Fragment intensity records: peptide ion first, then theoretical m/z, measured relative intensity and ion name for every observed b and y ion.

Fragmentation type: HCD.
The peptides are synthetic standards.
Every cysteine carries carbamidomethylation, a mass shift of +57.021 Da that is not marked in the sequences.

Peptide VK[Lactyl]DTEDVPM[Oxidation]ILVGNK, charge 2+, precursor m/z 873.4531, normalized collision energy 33
x=147.113; height=100.00; ann=y1
x=300.192; height=34.45; ann=b2
x=318.177; height=20.75; ann=y3
x=415.219; height=16.47; ann=b3
x=417.246; height=17.61; ann=y4
x=444.255; height=5.29; ann=y8++
x=530.330; height=15.05; ann=y5
x=643.414; height=5.90; ann=y6
x=760.336; height=7.77; ann=b6
x=887.502; height=41.80; ann=y8
x=1101.597; height=7.09; ann=y10
x=1230.640; height=7.33; ann=y11
x=1331.688; height=8.27; ann=y12
x=1428.729; height=13.98; ann=b12
x=1446.714; height=15.09; ann=y13

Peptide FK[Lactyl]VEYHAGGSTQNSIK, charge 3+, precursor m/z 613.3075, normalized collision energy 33
x=147.113; height=36.87; ann=y1
x=260.197; height=12.89; ann=y2
x=347.229; height=12.68; ann=y3
x=348.192; height=75.59; ann=b2
x=370.187; height=2.35; ann=b5++
x=438.716; height=21.24; ann=b6++
x=447.260; height=15.75; ann=b3
x=461.272; height=14.43; ann=y4
x=474.235; height=3.01; ann=b7++
x=550.278; height=52.59; ann=y11++
x=574.772; height=4.86; ann=b10++
x=576.303; height=15.10; ann=b4
x=589.330; height=7.20; ann=y5
x=631.810; height=24.40; ann=y12++
x=690.378; height=7.84; ann=y6
x=696.331; height=17.32; ann=y13++
x=739.366; height=8.94; ann=b5
x=745.865; height=66.36; ann=y14++
x=777.410; height=7.50; ann=y7
x=834.432; height=18.35; ann=y8
x=845.923; height=32.20; ann=y15++
x=876.425; height=2.26; ann=b6
x=891.453; height=92.19; ann=y9
x=947.462; height=4.35; ann=b7
x=962.490; height=100.00; ann=y10
x=1061.505; height=2.50; ann=b9
x=1099.549; height=18.53; ann=y11
x=1262.612; height=7.67; ann=y12
x=1391.655; height=2.14; ann=y13

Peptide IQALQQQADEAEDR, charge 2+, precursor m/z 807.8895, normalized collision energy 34
x=175.119; height=25.42; ann=y1
x=242.150; height=86.28; ann=b2
x=290.146; height=15.42; ann=y2
x=313.187; height=100.00; ann=b3
x=403.170; height=0.39; ann=y7++
x=419.188; height=6.74; ann=y3
x=426.271; height=8.45; ann=b4
x=490.226; height=18.30; ann=y4
x=554.330; height=3.16; ann=b5
x=595.258; height=0.86; ann=y10++
x=619.268; height=32.42; ann=y5
x=682.388; height=2.55; ann=b6
x=734.295; height=19.49; ann=y6
x=805.332; height=36.60; ann=y7
x=810.447; height=0.96; ann=b7
x=933.391; height=33.42; ann=y8
x=1061.449; height=45.80; ann=y9
x=1189.508; height=49.02; ann=y10
x=1302.592; height=30.37; ann=y11
x=1373.629; height=58.01; ann=y12
x=1501.688; height=0.91; ann=y13

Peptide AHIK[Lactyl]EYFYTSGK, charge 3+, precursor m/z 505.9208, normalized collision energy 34
x=147.113; height=25.44; ann=y1
x=204.134; height=37.84; ann=y2
x=209.103; height=54.15; ann=b2
x=261.655; height=7.16; ann=b4++
x=278.142; height=4.39; ann=y5++
x=291.166; height=72.61; ann=y3
x=322.187; height=58.84; ann=b3
x=326.177; height=10.01; ann=b5++
x=392.214; height=80.86; ann=y4
x=407.708; height=2.15; ann=b6++
x=522.303; height=57.23; ann=b4
x=555.277; height=98.10; ann=y5
x=651.346; height=100.00; ann=b5
x=702.346; height=48.51; ann=y6
x=814.409; height=41.94; ann=b6
x=865.409; height=7.75; ann=y7
x=961.478; height=8.59; ann=b7

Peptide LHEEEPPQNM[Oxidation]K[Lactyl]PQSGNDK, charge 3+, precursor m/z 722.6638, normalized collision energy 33
x=147.113; height=9.04; ann=y1
x=251.150; height=27.32; ann=b2
x=262.140; height=4.72; ann=y2
x=319.643; height=2.95; ann=b5++
x=368.169; height=5.96; ann=b6++
x=373.177; height=13.83; ann=y7++
x=376.183; height=3.62; ann=y3
x=380.193; height=14.28; ann=b3
x=416.695; height=1.28; ann=b7++
x=433.204; height=9.88; ann=y4
x=473.235; height=3.20; ann=y8++
x=480.725; height=3.13; ann=b8++
x=509.235; height=10.27; ann=b4
x=520.236; height=30.13; ann=y5
x=537.746; height=2.93; ann=b9++
x=546.753; height=2.43; ann=y9++
x=603.775; height=3.42; ann=y10++
x=611.264; height=1.43; ann=b10++
x=638.278; height=51.51; ann=b5
x=648.295; height=6.76; ann=y6
x=711.322; height=4.53; ann=b11++
x=716.330; height=2.06; ann=y12++
x=735.331; height=19.42; ann=b6
x=745.348; height=100.00; ann=y7
x=764.857; height=9.53; ann=y13++
x=832.384; height=2.08; ann=b7
x=945.464; height=15.81; ann=y8
x=960.442; height=9.13; ann=b8
x=1074.485; height=4.90; ann=b9
x=1092.499; height=7.15; ann=y9
x=1206.542; height=9.80; ann=y10
x=1221.521; height=8.94; ann=b10
x=1421.637; height=2.51; ann=b11

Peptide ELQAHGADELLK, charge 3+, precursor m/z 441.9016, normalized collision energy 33
x=147.113; height=100.00; ann=y1
x=187.144; height=0.95; ann=y3++
x=243.134; height=6.53; ann=b2
x=260.197; height=72.85; ann=y2
x=371.193; height=2.46; ann=b3
x=373.281; height=16.52; ann=y3
x=441.738; height=78.27; ann=y8++
x=477.256; height=24.61; ann=y9++
x=502.324; height=19.87; ann=y4
x=541.285; height=3.96; ann=y10++
x=579.289; height=1.53; ann=b5
x=597.828; height=2.45; ann=y11++
x=617.350; height=12.05; ann=y5
x=688.388; height=14.51; ann=y6
x=745.409; height=88.04; ann=y7
x=822.374; height=13.82; ann=b8
x=882.468; height=20.03; ann=y8
x=951.417; height=1.32; ann=b9
x=953.505; height=3.53; ann=y9

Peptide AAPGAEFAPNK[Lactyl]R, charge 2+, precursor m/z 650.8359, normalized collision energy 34
x=143.081; height=2.73; ann=b2
x=175.119; height=8.28; ann=y1
x=297.156; height=6.72; ann=b4
x=368.193; height=3.22; ann=b5
x=375.235; height=2.19; ann=y2
x=489.278; height=2.09; ann=y3
x=497.235; height=1.09; ann=b6
x=579.799; height=56.01; ann=y10++
x=586.331; height=100.00; ann=y4
x=615.317; height=5.27; ann=y11++
x=644.304; height=2.89; ann=b7
x=657.368; height=68.99; ann=y5
x=804.436; height=81.10; ann=y6
x=933.479; height=49.61; ann=y7
x=1004.516; height=32.06; ann=y8
x=1061.537; height=65.67; ann=y9
x=1158.590; height=14.92; ann=y10

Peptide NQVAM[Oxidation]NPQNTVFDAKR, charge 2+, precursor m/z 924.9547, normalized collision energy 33
x=175.119; height=14.70; ann=y1
x=243.109; height=100.00; ann=b2
x=342.177; height=60.35; ann=b3
x=374.251; height=13.83; ann=y3
x=413.214; height=33.69; ann=b4
x=489.278; height=2.49; ann=y4
x=636.346; height=5.85; ann=y5
x=735.415; height=4.54; ann=y6
x=836.462; height=5.03; ann=y7
x=950.505; height=4.45; ann=y8
x=1436.695; height=4.66; ann=y12
x=1507.732; height=7.21; ann=y13
x=1606.801; height=2.04; ann=y14

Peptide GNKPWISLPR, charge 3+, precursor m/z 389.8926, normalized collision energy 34
x=136.589; height=0.99; ann=y2++
x=172.072; height=2.81; ann=b2
x=175.119; height=22.47; ann=y1
x=272.172; height=39.50; ann=y2
x=292.153; height=0.63; ann=b5++
x=293.190; height=0.83; ann=y5++
x=300.167; height=3.68; ann=b3
x=385.256; height=10.51; ann=y3
x=397.219; height=5.57; ann=b4
x=434.756; height=0.73; ann=y7++
x=472.288; height=100.00; ann=y4
x=498.803; height=0.45; ann=y8++
x=583.299; height=11.54; ann=b5
x=585.372; height=13.49; ann=y5
x=696.383; height=0.44; ann=b6
x=771.451; height=4.28; ann=y6
x=868.504; height=5.87; ann=y7

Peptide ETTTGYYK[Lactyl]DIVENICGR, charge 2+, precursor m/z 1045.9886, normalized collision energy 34
x=175.119; height=83.89; ann=y1
x=231.098; height=39.55; ann=b2
x=232.140; height=69.82; ann=y2
x=653.278; height=17.50; ann=b6
x=1658.784; height=100.00; ann=y13

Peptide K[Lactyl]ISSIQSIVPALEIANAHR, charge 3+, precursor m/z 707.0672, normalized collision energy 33
x=175.119; height=6.65; ann=y1
x=201.123; height=4.23; ann=b3++
x=301.181; height=1.04; ann=b5++
x=312.178; height=2.68; ann=y2
x=314.207; height=9.48; ann=b2
x=341.193; height=1.19; ann=y6++
x=365.211; height=3.69; ann=b6++
x=401.239; height=7.38; ann=b3
x=408.727; height=3.42; ann=b7++
x=462.257; height=2.88; ann=y8++
x=465.269; height=2.01; ann=b8++
x=488.271; height=4.25; ann=b4
x=497.258; height=6.66; ann=y4
x=497.775; height=1.36; ann=y9++
x=514.803; height=0.74; ann=b9++
x=546.301; height=14.90; ann=y10++
x=568.295; height=13.70; ann=y5
x=595.836; height=1.65; ann=y11++
x=601.356; height=4.65; ann=b5
x=652.378; height=1.84; ann=y12++
x=681.379; height=15.21; ann=y6
x=729.414; height=4.00; ann=b6
x=810.422; height=15.39; ann=y7
x=816.446; height=8.31; ann=b7
x=923.506; height=12.83; ann=y8
x=929.530; height=8.75; ann=b8
x=994.543; height=9.92; ann=y9
x=1028.599; height=1.66; ann=b9
x=1091.596; height=100.00; ann=y10
x=1190.664; height=14.73; ann=y11
x=1303.748; height=2.35; ann=y12
x=1390.780; height=3.62; ann=y13
x=1518.839; height=0.72; ann=y14

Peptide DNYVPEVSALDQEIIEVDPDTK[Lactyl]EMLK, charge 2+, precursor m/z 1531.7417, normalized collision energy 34
x=230.077; height=100.00; ann=b2
x=393.140; height=62.21; ann=b3
x=492.209; height=9.67; ann=b4
x=520.280; height=11.30; ann=y4
x=720.396; height=12.50; ann=y5
x=821.444; height=24.56; ann=y6
x=1033.523; height=86.47; ann=y8
x=1148.550; height=32.13; ann=y9
x=1247.619; height=14.86; ann=y10
x=1376.661; height=22.68; ann=y11
x=1489.745; height=48.36; ann=y12

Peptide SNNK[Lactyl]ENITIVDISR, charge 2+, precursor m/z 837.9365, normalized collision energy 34
x=175.119; height=51.42; ann=y1
x=202.082; height=25.17; ann=b2
x=262.151; height=22.05; ann=y2
x=316.125; height=9.45; ann=b3
x=375.235; height=43.99; ann=y3
x=490.262; height=39.99; ann=y4
x=516.241; height=22.72; ann=b4
x=589.330; height=36.33; ann=y5
x=645.284; height=6.11; ann=b5
x=702.414; height=27.81; ann=y6
x=759.327; height=3.51; ann=b6
x=803.462; height=100.00; ann=y7
x=872.411; height=4.24; ann=b7
x=916.546; height=35.08; ann=y8
x=1030.589; height=74.56; ann=y9
x=1159.632; height=83.74; ann=y10
x=1359.748; height=23.14; ann=y11
x=1473.791; height=5.22; ann=y12